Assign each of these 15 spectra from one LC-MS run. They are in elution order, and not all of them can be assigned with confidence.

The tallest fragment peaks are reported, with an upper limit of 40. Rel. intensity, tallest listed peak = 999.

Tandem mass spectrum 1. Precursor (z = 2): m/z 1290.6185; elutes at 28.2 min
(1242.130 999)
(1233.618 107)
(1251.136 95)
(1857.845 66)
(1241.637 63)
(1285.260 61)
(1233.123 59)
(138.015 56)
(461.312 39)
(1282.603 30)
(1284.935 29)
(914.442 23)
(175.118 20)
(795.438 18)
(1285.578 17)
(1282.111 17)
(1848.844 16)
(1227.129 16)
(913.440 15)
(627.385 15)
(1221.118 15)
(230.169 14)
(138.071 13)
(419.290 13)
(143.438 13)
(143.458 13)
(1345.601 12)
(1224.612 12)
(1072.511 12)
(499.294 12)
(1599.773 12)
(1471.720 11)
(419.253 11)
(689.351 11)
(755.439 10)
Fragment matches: 175.12 y1 +R | 499.29 y4 +PLN | 795.44 y7 +PQA | 461.31 b1 +(tmtpro)-R | 627.39 b3-H3PO4 | 755.44 b4-H3PO4 | 1241.64 prec-H3PO4++ | 1282.11 prec-NH3++ | 1282.60 prec-NH3++ 13C
Proposed sequence: (tmtpro)-RPS(ph)QEQSASASSGQPQAPLNR
Assignment confidence: toss-up
Also possible: (tmtpro)-RPSQEQS(ph)ASASSGQPQAPLNR - long shot; (tmtpro)-RPSQEQSAS(ph)ASSGQPQAPLNR - long shot; (tmtpro)-RPSQEQSASASS(ph)GQPQAPLNR - long shot
The fragments leave the site open.
Taxon: Homo sapiens

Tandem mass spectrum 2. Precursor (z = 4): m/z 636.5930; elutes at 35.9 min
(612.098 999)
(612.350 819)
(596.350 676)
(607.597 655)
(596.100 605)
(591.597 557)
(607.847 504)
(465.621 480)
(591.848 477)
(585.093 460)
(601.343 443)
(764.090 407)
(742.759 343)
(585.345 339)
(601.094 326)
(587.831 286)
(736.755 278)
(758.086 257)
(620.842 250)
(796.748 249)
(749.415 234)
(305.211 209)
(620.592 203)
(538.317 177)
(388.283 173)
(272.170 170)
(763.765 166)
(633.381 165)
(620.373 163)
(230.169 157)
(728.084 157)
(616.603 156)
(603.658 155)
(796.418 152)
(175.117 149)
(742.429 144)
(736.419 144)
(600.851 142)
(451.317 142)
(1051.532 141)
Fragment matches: 451.32 y1 +K(tmtpro) | 465.62 y6+++ | 633.38 b3 +(tmtpro)-TLN | 1051.53 b7-H3PO4 | 612.10 prec-H3PO4++++ | 612.35 prec-H3PO4++++ 13C
Proposed sequence: (tmtpro)-TLNM(ox)TTS(ph)PEEK(tmtpro)RK(tmtpro)
Assignment confidence: toss-up
Also possible: (tmtpro)-TLNM(ox)TT(ph)SPEEK(tmtpro)RK(tmtpro) - long shot; (tmtpro)-TLNM(ox)T(ph)TSPEEK(tmtpro)RK(tmtpro) - long shot
The fragments leave the site open.

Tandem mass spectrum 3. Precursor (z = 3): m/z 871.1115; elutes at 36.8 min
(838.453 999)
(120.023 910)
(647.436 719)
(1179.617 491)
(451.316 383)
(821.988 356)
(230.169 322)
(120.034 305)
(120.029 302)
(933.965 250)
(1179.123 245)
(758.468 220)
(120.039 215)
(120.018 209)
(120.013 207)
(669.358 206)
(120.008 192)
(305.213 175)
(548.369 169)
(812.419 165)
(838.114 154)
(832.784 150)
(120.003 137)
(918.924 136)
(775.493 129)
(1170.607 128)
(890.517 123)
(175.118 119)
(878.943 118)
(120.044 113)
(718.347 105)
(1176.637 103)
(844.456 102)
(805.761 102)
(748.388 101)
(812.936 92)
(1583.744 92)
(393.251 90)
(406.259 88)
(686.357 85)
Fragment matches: 451.32 y1 +K(tmtpro) | 647.44 y3 +PV | 775.49 y4 +Q | 890.52 y5 +D | 1176.64 y8 +SAQ | 718.35 b7++ | 918.92 b11++ | 758.47 y4-NH3 | 669.36 b7-H3PO4++ | 748.39 b9-H3PO4++ | 812.42 b10-H3PO4++ | 933.97 b12-H3PO4++ | 406.26 a1 | 838.45 prec-H3PO4+++ | 305.21 tag ion
Proposed sequence: (tmtpro)-EK(tmtpro)GS(ph)ETDSAQDQPVK(tmtpro)
Assignment confidence: likely
Also possible: (tmtpro)-EK(tmtpro)GSET(ph)DSAQDQPVK(tmtpro) - long shot
The fragments leave the site open.

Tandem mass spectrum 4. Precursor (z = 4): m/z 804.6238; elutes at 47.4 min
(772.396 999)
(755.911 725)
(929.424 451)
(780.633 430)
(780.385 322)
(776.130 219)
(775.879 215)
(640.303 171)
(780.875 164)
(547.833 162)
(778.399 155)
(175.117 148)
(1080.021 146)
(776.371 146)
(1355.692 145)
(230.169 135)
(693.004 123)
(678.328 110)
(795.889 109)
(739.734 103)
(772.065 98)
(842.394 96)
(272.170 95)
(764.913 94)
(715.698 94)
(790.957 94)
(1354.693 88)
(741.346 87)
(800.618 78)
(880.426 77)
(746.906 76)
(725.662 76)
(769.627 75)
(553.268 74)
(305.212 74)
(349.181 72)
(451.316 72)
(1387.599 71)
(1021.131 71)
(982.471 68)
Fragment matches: 175.12 y1 +R | 349.18 y3 +SS | 553.27 y5 +GF | 640.30 y6 +S | 741.35 y7 +T | 842.39 y8 +T | 929.42 y9 +S | 547.83 b4++ | 305.21 tag ion
Proposed sequence: (tmtpro)-EIK(tmtpro)DSTS(ph)QHDDDNISTTSGFSSR
Assignment confidence: toss-up
Also possible: (tmtpro)-EIK(tmtpro)DS(ph)TSQHDDDNISTTSGFSSR - long shot; (tmtpro)-EIK(tmtpro)DST(ph)SQHDDDNISTTSGFSSR - long shot
The fragments leave the site open.

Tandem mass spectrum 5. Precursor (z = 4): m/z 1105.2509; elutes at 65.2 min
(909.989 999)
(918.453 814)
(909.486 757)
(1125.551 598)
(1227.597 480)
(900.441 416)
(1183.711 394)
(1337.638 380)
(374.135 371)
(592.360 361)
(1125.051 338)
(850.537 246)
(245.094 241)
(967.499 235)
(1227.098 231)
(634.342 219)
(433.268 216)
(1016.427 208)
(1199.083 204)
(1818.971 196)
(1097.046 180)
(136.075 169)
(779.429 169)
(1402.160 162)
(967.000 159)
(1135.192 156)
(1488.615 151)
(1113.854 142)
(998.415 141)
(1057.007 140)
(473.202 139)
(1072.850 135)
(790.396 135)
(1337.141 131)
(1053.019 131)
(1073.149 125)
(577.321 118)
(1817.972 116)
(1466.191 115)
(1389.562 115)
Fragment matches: 850.54 y5 | 1183.71 y8 +PHV | 592.36 y8++ | 779.43 y12++ | 1817.97 y14 +PY | 909.49 y14++ | 967.00 y15++ +D | 1053.02 y17++ +GD | 1125.05 y19++ +GS | 1227.10 y21++ +GF | 1337.14 y23++ +GY | 433.27 b1 +(tmtpro)-Q | 577.32 b3 +GS | 634.34 b4 +G | 1016.43 b7 +S(ph)SQ | 1389.56 b10 +PM(ox)E | 1488.62 b11 +V | 790.40 b6-H3PO4 | 918.45 b7-H3PO4 | 998.42 b7-H2O | 245.09 int(PM(ox)) | 374.14 int(PM(ox)E) | 473.20 int(PM(ox)EV) | 136.08 immonium Y | 909.99 y14++ 13C | 967.50 y15++ 13C | 1125.55 y19++ 13C | 1227.60 y21++ 13C | 1337.64 y23++ 13C | 1818.97 y14 13C
Proposed sequence: (tmtpro)-QGSGS(ph)SQPM(ox)EVQEGYGFGSGDDPYSSAEPHVSGVK(tmtpro)R
Assignment confidence: likely
Also possible: (tmtpro)-QGSGSS(ph)QPM(ox)EVQEGYGFGSGDDPYSSAEPHVSGVK(tmtpro)R - long shot
The fragments leave the site open.
Taxon: Homo sapiens

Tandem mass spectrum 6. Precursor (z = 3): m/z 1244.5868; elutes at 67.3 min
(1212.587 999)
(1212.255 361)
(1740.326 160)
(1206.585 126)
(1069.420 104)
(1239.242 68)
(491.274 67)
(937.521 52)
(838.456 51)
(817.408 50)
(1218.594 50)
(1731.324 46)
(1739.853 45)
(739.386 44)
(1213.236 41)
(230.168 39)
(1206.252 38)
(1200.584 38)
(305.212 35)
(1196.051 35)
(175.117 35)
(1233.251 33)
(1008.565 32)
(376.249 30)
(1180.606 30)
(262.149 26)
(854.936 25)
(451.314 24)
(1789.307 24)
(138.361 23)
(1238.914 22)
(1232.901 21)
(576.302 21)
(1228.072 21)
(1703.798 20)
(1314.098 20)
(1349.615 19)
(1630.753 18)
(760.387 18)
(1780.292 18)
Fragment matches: 175.12 y1 +R | 262.15 y2 +S | 576.30 y6 | 760.39 y8 +PS | 817.41 y9 +G | 854.94 y14++ | 376.25 b1 +(tmtpro)-A | 491.27 b2 +D | 739.39 b4 +FT | 838.46 b5 +V | 937.52 b6 +V | 1008.57 b7 +A | 1180.61 b9 +GD | 305.21 tag ion
Proposed sequence: (tmtpro)-ADFTVVAGDEGSSTTGGS(ph)SEENK(tmtpro)GPSGSAVSR
Assignment confidence: long shot
Also possible: (tmtpro)-ADFTVVAGDEGS(ph)STTGGSSEENK(tmtpro)GPSGSAVSR - long shot; (tmtpro)-ADFTVVAGDEGSS(ph)TTGGSSEENK(tmtpro)GPSGSAVSR - long shot; (tmtpro)-ADFTVVAGDEGSST(ph)TGGSSEENK(tmtpro)GPSGSAVSR - long shot
The fragments leave the site open.

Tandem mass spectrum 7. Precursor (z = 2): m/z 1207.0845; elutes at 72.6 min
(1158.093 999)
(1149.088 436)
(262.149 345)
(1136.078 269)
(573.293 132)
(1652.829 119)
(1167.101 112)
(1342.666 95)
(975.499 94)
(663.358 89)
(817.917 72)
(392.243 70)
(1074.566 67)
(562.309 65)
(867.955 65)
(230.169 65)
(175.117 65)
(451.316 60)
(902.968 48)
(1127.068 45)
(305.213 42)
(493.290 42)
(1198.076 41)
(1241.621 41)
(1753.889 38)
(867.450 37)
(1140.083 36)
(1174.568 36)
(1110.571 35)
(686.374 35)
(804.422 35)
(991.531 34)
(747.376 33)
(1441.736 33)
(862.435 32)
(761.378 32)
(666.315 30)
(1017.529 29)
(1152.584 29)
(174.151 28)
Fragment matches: 175.12 y1 +R | 262.15 y2 +S | 573.29 y5 +PVD | 686.37 y6 +L | 975.50 y9 +STT | 1074.57 y10 +V | 1342.67 y12 +HM | 1441.74 y13 +V | 1652.83 y15 +PN | 1753.89 y16 +T | 392.24 b1 +(tmtpro)-S | 493.29 b2 +T | 817.92 y15-H2O++ | 562.31 b3-H3PO4 | 663.36 b4-H3PO4 | 1110.57 b8-H3PO4 | 1241.62 b9-H3PO4 | 1158.09 prec-H3PO4++ | 1198.08 prec-H2O++ | 305.21 tag ion
Proposed sequence: (tmtpro)-STS(ph)TPNVHMVSTTLPVDSR
Assignment confidence: likely
Also possible: (tmtpro)-STST(ph)PNVHMVSTTLPVDSR - long shot
The fragments leave the site open.
Taxon: Homo sapiens

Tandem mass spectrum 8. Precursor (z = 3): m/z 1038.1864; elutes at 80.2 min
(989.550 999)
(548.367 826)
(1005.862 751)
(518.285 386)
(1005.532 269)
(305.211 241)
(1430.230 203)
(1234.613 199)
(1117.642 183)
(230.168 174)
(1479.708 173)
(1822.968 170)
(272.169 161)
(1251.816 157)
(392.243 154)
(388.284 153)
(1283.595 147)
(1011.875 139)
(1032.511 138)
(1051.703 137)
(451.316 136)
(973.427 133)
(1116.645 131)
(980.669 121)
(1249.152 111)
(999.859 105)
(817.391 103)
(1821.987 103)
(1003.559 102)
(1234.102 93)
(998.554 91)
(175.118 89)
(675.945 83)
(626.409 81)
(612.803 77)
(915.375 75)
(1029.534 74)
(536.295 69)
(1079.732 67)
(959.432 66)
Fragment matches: 451.32 y1 +K(tmtpro) | 548.37 y2 +P | 980.67 y3 +K(tmtpro) | 1051.70 y4 +A | 1251.82 y6 +SL | 626.41 y6++ | 675.95 y7++ +V | 1249.15 y18++ | 392.24 b1 +(tmtpro)-S | 915.38 b6 | 518.29 b3-H3PO4 | 817.39 b6-H3PO4 | 1234.10 b19-H3PO4++ | 1005.53 prec-H3PO4+++ | 1032.51 prec-NH3+++ | 305.21 tag ion | 1005.86 prec-H3PO4+++ 13C | 1234.61 b19-H3PO4++ 13C
Proposed sequence: (tmtpro)-SGS(ph)PSDNSGAEEMEVSLAK(tmtpro)PK(tmtpro)
Assignment confidence: likely
Also possible: (tmtpro)-SGSPS(ph)DNSGAEEMEVSLAK(tmtpro)PK(tmtpro) - long shot
The fragments leave the site open.
Taxon: Homo sapiens

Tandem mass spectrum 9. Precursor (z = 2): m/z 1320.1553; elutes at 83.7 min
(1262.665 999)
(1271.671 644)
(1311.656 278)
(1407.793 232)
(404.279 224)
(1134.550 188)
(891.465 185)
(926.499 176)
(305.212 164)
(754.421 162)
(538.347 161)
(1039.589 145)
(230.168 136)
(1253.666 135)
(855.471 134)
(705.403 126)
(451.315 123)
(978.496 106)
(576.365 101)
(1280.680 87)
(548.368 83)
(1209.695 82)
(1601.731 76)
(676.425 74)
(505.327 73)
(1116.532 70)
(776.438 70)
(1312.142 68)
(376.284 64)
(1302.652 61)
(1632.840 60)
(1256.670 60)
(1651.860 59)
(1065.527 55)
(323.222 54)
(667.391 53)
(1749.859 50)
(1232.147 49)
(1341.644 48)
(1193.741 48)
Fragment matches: 451.32 y1 +K(tmtpro) | 538.35 y2 +S | 667.39 y3 +E | 754.42 y4 +S | 855.47 y5 +T | 926.50 y6 +A | 1039.59 y7 +L | 1209.70 y9 +GI | 1407.79 y11 +PT | 404.28 b1 +(tmtpro)-V | 505.33 b2 +T | 576.37 b3 +A | 705.40 b4 +E | 776.44 b5 +A | 891.47 b6 +D | 978.50 b7 +S | 1065.53 b8 +S | 1134.55 b9-H3PO4 | 376.28 a1 | 548.37 a3 | 1311.66 prec-NH3++ | 305.21 tag ion
Proposed sequence: (tmtpro)-VTAEADSSS(ph)PTGILATSESK(tmtpro)
Assignment confidence: near certain
Modified residues: a TMTpro tag on the N-terminus, phosphorylation on S9 and a TMTpro tag on K20; Formula: C96[13C]14H186N23[15N]4O44P; Calculated mass: 2638.3236 Da; Share of listed intensity explained: 52%; Taxon: Homo sapiens

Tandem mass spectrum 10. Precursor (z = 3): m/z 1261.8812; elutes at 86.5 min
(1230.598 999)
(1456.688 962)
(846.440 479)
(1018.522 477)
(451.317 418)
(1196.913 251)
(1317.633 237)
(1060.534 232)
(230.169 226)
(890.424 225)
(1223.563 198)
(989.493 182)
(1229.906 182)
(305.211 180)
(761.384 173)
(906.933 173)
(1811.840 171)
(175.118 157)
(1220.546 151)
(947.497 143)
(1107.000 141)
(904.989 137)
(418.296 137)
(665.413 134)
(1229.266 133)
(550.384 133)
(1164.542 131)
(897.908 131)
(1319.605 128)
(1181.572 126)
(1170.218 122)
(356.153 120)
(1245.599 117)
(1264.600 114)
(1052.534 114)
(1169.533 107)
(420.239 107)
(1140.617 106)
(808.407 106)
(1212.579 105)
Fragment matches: 175.12 y1 +R | 846.44 y7 | 1018.52 y9 +AT | 1230.60 y11 +PD | 1456.69 y13 +PE | 1811.84 y17 | 420.24 b1 +(tmtpro)-D | 761.38 b4 +HGF | 890.42 b5 +E | 989.49 b6 +V | 1060.53 b7 +A | 897.91 y17-NH3++ | 1317.63 b10-H3PO4 | 356.15 int(PGSN) | 305.21 tag ion
Proposed sequence: (tmtpro)-DHGFEVASTS(ph)PEDESPGSNPEPDATPFQEGLR
Assignment confidence: toss-up
Also possible: (tmtpro)-DHGFEVASTSPEDES(ph)PGSNPEPDATPFQEGLR - long shot; (tmtpro)-DHGFEVAS(ph)TSPEDESPGSNPEPDATPFQEGLR - long shot; (tmtpro)-DHGFEVAST(ph)SPEDESPGSNPEPDATPFQEGLR - long shot
The fragments leave the site open.
Taxon: Homo sapiens

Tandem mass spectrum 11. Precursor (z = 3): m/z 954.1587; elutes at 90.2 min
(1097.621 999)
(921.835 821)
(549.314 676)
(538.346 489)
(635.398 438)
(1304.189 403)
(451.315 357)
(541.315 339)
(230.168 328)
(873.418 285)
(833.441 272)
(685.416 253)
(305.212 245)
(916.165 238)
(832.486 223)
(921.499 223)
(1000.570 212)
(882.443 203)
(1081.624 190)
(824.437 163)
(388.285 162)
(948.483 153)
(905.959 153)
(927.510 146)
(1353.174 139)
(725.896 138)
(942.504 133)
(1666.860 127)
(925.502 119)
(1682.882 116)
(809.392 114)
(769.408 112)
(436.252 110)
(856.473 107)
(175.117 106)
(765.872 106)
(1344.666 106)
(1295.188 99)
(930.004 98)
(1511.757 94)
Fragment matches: 451.32 y1 +K(tmtpro) | 538.35 y2 +S | 685.42 y3 +F | 832.49 y4 +F | 1000.57 y6 +PA | 1097.62 y7 +P | 549.31 y7++ | 436.25 b1 +(tmtpro)-M | 1081.62 b5-H3PO4 | 541.32 b5-H3PO4++ | 725.90 b9-H3PO4++ | 765.87 b9-H2O++ | 769.41 b10-H3PO4++ | 809.39 b10-H2O++ | 833.44 b11-H3PO4++ | 873.42 b11-H2O++ | 921.50 prec-H3PO4+++ | 948.48 prec-NH3+++ | 305.21 tag ion
Proposed sequence: (tmtpro)-MGSK(tmtpro)S(ph)PGNTSQPPAFFSK(tmtpro)
Assignment confidence: very likely
Also possible: (tmtpro)-MGS(ph)K(tmtpro)SPGNTSQPPAFFSK(tmtpro) - long shot
The fragments leave the site open.
Modified residues: a TMTpro tag on the N-terminus, a TMTpro tag on K4, phosphorylation on S5 and a TMTpro tag on K18; Formula: C106[13C]21H202N25[15N]6O38PS; Calculated mass: 2859.4812 Da; Share of listed intensity explained: 56%

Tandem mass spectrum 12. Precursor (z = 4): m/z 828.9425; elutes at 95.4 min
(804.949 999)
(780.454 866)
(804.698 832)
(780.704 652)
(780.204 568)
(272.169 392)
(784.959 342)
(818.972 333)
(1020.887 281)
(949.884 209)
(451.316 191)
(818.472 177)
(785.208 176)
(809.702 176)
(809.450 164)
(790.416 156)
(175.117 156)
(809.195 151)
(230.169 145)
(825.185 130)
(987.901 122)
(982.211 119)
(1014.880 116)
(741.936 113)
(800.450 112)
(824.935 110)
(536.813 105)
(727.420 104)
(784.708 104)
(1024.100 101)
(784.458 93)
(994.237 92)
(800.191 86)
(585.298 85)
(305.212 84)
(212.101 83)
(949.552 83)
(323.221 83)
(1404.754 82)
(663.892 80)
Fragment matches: 175.12 y1 +R | 272.17 y2 +P | 585.30 y7++ | 790.42 y11++ | 727.42 b11++ | 824.94 y12-H3PO4++ | 800.45 b5-NH3 | 818.47 b13-H3PO4++ | 305.21 tag ion | 818.97 b13-H3PO4++ 13C
Proposed sequence: (tmtpro)-TASRPAPLVQQLS(ph)PSLLPNSK(tmtpro)S(ph)PR
Assignment confidence: likely
Also possible: (tmtpro)-T(ph)ASRPAPLVQQLSPSLLPNSK(tmtpro)S(ph)PR - long shot
The fragments leave the site open.

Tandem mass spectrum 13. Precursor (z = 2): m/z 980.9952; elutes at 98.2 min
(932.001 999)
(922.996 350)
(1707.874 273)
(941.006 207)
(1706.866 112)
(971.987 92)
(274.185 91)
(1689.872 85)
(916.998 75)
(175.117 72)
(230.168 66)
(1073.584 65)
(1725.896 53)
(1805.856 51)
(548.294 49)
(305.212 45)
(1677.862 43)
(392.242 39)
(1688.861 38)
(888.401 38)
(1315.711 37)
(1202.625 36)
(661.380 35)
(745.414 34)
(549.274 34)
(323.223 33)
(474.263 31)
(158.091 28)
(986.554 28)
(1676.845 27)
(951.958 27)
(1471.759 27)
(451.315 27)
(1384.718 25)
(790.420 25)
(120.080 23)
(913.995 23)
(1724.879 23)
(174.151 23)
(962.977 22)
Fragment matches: 175.12 y1 +R | 274.19 y2 +V | 474.26 y4 +AE | 745.41 y7 +TAV | 986.55 y9 +LQ | 1073.58 y10 +S | 1202.63 y11 +E | 1315.71 y12 +L | 392.24 b1 +(tmtpro)-S | 888.40 b5 | 158.09 y1-NH3 | 1384.72 y13-H3PO4 | 1471.76 y14-H3PO4 | 548.29 b3-H3PO4 | 661.38 b4-H3PO4 | 790.42 b5-H3PO4 | 932.00 prec-H3PO4++ | 971.99 prec-H2O++ | 305.21 tag ion
Proposed sequence: (tmtpro)-SSS(ph)LESLQTAVAEVR
Assignment confidence: likely
Also possible: (tmtpro)-SS(ph)SLESLQTAVAEVR - long shot
The fragments leave the site open.

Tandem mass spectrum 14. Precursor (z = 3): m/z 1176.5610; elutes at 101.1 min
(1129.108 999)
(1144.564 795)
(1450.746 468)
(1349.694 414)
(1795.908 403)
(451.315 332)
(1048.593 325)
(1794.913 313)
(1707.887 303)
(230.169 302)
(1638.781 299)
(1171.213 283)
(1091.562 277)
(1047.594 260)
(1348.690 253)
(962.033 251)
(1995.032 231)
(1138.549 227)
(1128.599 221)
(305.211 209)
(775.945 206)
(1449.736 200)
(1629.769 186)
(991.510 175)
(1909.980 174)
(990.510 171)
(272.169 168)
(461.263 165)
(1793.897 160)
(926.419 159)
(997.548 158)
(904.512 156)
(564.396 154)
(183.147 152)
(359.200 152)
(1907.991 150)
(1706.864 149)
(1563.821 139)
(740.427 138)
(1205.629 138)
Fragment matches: 272.17 y2 +PR | 359.20 y3 +S | 990.51 y10 | 1091.56 y11 +T | 1348.69 y14 +GSL | 1449.74 y15 +T | 1706.86 y18 +GSL | 1793.90 y19 +S | 461.26 b2-H3PO4 | 305.21 tag ion | 991.51 y10 13C | 1349.69 y14 13C | 1794.91 y19 13C | 1795.91 y19 13C2
Proposed sequence: (tmtpro)-S(ph)SFDSTTAESHSLSGSLTGSLTGSTLSSVSPR
Assignment confidence: long shot
Also possible: (tmtpro)-SS(ph)FDSTTAESHSLSGSLTGSLTGSTLSSVSPR - long shot; (tmtpro)-SSFDS(ph)TTAESHSLSGSLTGSLTGSTLSSVSPR - long shot; (tmtpro)-SSFDST(ph)TAESHSLSGSLTGSLTGSTLSSVSPR - long shot
The fragments leave the site open.

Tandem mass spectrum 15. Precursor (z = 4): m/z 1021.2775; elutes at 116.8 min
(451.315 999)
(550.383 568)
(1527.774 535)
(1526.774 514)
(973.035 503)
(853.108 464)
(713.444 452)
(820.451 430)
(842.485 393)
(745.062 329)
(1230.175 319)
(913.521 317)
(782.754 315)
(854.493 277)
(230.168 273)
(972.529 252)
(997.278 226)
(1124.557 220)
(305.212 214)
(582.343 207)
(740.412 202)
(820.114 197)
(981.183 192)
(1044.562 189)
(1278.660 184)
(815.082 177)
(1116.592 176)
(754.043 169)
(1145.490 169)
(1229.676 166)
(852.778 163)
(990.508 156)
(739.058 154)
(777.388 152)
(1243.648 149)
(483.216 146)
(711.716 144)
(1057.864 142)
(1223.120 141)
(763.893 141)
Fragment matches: 451.32 y1 +K(tmtpro) | 550.38 y2 +V | 713.44 y3 +Y | 842.49 y4 +E | 913.52 y5 +A | 1044.56 y6 +M | 1243.65 y9 +GAA | 1526.77 y12 +PGE | 763.89 y12++ | 1145.49 b7 | 777.39 b15+++ | 815.08 b16+++ +L | 1278.66 b17++ +L | 852.78 b17+++ | 740.41 b8-H3PO4++ | 1116.59 b15-H3PO4++ | 1229.68 b17-H3PO4++ | 483.22 int(PGEGAA) | 305.21 tag ion | 853.11 b17+++ 13C | 1230.18 b17-H3PO4++ 13C | 1527.77 y12 13C
Proposed sequence: (tmtpro)-TLTS(ph)QDDK(tmtpro)PLNYGHALLPGEGAAMAEYVK(tmtpro)
Assignment confidence: toss-up
Also possible: (tmtpro)-TLT(ph)SQDDK(tmtpro)PLNYGHALLPGEGAAMAEYVK(tmtpro) - long shot; (tmtpro)-T(ph)LTSQDDK(tmtpro)PLNYGHALLPGEGAAMAEYVK(tmtpro) - long shot
The fragments leave the site open.
Taxon: Homo sapiens

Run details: Organisms in this study: Homo sapiens and Bos taurus. Recorded for this sample: strain: Expi293; material: cell line tryptic peptides; treatment: pooled quench conditions; extract: phosphopeptide enriched (Zr IMAC); pooled channels: Tris, hydroxylamine, methylamine quench. Enzyme used for proteolysis: trypsin. Setup: Orbitrap Ascend, HCD.